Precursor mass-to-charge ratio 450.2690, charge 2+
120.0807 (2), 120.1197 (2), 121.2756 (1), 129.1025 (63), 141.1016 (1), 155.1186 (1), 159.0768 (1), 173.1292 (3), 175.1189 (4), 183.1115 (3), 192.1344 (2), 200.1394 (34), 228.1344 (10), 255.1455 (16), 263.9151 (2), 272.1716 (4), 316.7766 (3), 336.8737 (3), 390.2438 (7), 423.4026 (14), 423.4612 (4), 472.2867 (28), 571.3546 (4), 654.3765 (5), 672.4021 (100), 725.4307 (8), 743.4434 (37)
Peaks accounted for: none made
Sequence: no reliable match
Measured neutral mass: 898.523 Da

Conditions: Species in the dataset: Homo sapiens and Mus musculus. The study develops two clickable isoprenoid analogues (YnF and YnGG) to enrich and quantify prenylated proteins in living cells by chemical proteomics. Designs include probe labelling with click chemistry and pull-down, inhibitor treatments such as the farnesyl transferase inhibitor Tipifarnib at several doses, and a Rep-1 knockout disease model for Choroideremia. Digest: trypsin. The measurements were made on Q Exactive.